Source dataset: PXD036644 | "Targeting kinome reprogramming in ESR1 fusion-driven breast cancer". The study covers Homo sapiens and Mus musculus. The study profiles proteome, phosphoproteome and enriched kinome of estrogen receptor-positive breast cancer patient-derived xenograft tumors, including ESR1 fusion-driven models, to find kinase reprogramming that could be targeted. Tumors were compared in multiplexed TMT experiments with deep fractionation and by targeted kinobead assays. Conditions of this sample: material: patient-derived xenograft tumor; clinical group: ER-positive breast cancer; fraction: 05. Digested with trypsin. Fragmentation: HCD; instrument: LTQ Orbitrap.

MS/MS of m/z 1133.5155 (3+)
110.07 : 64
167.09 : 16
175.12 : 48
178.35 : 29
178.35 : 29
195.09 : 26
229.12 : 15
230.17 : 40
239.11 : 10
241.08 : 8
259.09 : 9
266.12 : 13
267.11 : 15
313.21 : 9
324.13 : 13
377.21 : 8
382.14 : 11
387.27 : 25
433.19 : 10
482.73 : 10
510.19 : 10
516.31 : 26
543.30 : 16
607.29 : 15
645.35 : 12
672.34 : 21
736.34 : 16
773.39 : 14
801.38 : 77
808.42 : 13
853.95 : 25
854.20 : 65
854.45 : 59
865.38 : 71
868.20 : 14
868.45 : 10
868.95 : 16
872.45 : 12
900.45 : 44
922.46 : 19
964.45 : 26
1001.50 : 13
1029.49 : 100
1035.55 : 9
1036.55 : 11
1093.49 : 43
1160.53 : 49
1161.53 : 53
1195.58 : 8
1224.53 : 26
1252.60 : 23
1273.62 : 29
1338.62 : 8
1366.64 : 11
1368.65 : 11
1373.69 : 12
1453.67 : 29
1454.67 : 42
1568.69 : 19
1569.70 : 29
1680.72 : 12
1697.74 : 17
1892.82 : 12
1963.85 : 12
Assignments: 175.12 -> y1 +R, 387.27 -> y3 +LV, 516.31 -> y4 +E, 645.35 -> y5 +E, 808.42 -> y6 +Y, 922.46 -> y7 +N, 1035.55 -> y8 +I, 1195.58 -> y9 +C[Carbamidomethyl], 1252.60 -> y10 +G, 1366.64 -> y11 +N, 1453.67 -> y12 +S, 1568.69 -> y13 +D, 1697.74 -> y14 +E, 377.21 -> b1 +[TMT6plex]-M[Oxidation], 607.29 -> b3 +TE, 736.34 -> b4 +E, 865.38 -> b5 +E, 964.45 -> b6 +V, 1093.49 -> b7 +E, 1224.53 -> b8 +M, 1680.72 -> y14-NH3, 543.30 -> b3-CH4SO, 672.34 -> b4-CH4SO, 801.38 -> b5-CH4SO, 900.45 -> b6-CH4SO, 1029.49 -> b7-CH4SO, 1160.53 -> b8-CH4SO, 1273.62 -> b9-CH4SO, 266.12 -> internal AGH, 324.13 -> internal GHE, 382.14 -> internal HED, 110.07 -> immonium H, 230.17 -> cleaved tag, 1036.55 -> y8 iso1, 1161.53 -> b8-CH4SO iso1, 1454.67 -> y12 iso1, 1569.70 -> y13 iso1
Shortlist: {"[TMT6plex]-M[Oxidation]TEEEVEMLVAGHEDSNGC[Carbamidomethyl]INYEELVR": "99%"}
Explained intensity: 69%; Bond coverage: 20 of 26; Precursor neutral mass: 3397.525 Da; Order not shown by the fragments: T2-E3, L9-H13, L25-V26